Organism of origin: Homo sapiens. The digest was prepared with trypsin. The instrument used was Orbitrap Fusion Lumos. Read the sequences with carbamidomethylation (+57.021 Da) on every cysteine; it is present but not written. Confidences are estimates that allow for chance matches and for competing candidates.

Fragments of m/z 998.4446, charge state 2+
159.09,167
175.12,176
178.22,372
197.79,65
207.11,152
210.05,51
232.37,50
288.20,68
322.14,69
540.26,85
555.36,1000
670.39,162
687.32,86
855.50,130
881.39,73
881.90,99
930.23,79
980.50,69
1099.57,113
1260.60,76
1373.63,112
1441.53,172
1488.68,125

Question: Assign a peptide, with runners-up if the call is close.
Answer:
#1 SFSWDNCDEGKDPAVIR - confident

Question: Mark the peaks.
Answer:
| m/z | ion |
|---|---|
| 159.09 | imm(W) |
| 175.12 | y1 |
| 207.11 | a2 |
| 288.20 | y2 |
| 322.14 | b3 |
| 555.36 | y5 |
| 670.39 | y6 |
| 687.32 | y12^2 |
| 855.50 | y8 |
| 881.39 | y15^2 |
| 1099.57 | y10 |
| 1373.63 | y12 |
| 1441.53 | b12 |
| 1488.68 | y13 |

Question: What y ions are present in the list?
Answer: y1, y2, y5, y6, y8, y10, y12, y13 and y15.

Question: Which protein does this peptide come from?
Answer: Ganglioside GM2 activator (GM2A, P17900), residues 33 to 49.

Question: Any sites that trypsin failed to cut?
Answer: Number missed: 1, directly after K11.

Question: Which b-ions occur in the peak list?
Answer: b3 and b12.